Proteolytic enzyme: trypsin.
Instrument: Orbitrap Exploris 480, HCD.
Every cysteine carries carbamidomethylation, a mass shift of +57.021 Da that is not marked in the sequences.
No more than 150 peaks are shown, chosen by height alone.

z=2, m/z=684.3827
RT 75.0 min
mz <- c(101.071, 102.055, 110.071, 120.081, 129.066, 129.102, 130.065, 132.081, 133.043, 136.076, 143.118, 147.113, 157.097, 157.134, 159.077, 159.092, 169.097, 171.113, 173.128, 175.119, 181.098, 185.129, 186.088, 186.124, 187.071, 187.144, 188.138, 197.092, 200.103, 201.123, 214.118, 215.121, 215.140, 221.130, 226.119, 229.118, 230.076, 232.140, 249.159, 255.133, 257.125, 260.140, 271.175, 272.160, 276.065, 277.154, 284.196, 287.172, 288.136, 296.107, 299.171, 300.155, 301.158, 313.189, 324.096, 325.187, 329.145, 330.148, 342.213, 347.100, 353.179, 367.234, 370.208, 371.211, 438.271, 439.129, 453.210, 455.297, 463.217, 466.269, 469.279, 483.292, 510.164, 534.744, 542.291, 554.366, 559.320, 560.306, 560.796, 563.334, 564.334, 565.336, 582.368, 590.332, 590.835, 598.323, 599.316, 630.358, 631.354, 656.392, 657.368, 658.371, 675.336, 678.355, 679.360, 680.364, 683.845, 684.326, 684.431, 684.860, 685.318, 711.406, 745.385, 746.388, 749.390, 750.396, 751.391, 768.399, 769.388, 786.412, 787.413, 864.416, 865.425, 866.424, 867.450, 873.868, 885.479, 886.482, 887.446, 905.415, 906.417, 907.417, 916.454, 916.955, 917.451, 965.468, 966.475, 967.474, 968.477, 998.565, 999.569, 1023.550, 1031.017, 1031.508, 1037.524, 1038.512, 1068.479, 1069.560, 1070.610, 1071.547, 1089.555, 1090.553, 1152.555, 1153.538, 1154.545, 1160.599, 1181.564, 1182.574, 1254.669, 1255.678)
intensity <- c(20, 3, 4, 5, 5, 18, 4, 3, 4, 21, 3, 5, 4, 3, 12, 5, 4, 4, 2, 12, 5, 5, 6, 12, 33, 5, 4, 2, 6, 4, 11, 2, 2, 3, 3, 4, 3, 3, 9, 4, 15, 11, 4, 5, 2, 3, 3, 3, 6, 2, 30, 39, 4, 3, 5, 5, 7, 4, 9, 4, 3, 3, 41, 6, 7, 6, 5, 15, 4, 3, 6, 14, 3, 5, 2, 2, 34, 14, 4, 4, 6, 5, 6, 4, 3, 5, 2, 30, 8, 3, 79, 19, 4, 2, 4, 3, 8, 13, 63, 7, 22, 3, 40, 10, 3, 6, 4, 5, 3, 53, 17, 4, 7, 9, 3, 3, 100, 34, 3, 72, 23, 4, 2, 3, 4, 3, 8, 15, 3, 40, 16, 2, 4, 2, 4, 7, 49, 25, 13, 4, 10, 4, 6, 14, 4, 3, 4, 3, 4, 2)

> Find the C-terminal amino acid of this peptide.
Arginine, R.

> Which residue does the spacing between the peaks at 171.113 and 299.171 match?
gap=128.058; residue=glutamine (Q); residue mass=128.059

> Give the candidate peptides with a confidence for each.
- IGQAIVEPGSALGR (near certain)

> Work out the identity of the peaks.
101.071 → immonium Q
102.055 → immonium E
143.118 → a2
171.113 → b2
175.119 → y1
232.140 → y2
257.125 → GQA internal
271.175 → a3
272.160 → SAL internal
284.196 → AIV internal
299.171 → b3
313.189 → QAI internal
342.213 → a4
353.179 → b4-NH3
370.208 → b4
371.211 → b4 isotope
455.297 → a5
466.269 → b5-NH3
483.292 → b5
554.366 → a6
582.368 → b6
590.332 → y12-H2O++
590.835 → y12-H2O++ isotope
657.368 → y7
658.371 → y7 isotope
711.406 → b7
768.399 → y8-H2O
769.388 → y8-NH3
786.412 → y8
787.413 → y8 isotope
885.479 → y9
886.482 → y9 isotope
998.565 → y10
999.569 → y10 isotope
1023.550 → b11
1254.669 → y13
1255.678 → y13 isotope
Apparently also in the isolation window: DALYCDAPSSLR (2+, m/z 684.32): b2 187.071, b3 300.155, b4 463.217, y5 559.320, y6 630.358, y7 745.385, y8 905.415, y9 1068.479, y10 1181.564